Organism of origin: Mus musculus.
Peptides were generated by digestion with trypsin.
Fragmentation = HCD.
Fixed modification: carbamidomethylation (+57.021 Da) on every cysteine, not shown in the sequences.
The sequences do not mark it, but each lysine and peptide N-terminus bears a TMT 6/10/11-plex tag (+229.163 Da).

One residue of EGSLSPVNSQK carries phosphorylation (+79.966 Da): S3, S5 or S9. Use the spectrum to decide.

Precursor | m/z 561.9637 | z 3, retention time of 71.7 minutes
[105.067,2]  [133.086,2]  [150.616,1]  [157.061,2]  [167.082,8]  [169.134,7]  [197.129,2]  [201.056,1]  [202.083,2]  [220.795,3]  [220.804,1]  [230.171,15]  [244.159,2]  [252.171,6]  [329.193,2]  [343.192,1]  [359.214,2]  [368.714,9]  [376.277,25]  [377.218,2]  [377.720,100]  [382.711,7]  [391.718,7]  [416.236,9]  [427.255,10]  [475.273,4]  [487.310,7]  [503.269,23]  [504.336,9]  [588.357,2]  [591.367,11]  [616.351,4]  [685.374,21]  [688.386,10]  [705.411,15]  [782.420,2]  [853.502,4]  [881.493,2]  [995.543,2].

The modification is assigned to S5: EGSLS[+79.9663]PVNSQK. Compatible with b3+ at 503.269 and b4+ at 616.351: S5. Not compatible: S3. The assignment to S5 agrees with y3+ at 591.367 and y4+ at 705.411, while the assignment to S9 does not.

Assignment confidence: 99%
Annotation: int. PV-CO at 169.134 | int. PV at 197.129 | int. NS at 202.083 | whole tag at 230.171 | y2-NH3++ at 244.159 | b1+ at 359.214 | y1+ at 376.277 | b2+ at 416.236 | a3+ at 475.273 | y2-NH3+ at 487.310 | b3+ at 503.269 | y2+ at 504.336 | a4+ at 588.357 | y3+ at 591.367 | b4+ at 616.351 | b5-H3PO4+ at 685.374 | y4-NH3+ at 688.386 | y4+ at 705.411 | b6-H3PO4+ at 782.420 | b7-H3PO4+ at 881.493 | b8-H3PO4+ at 995.543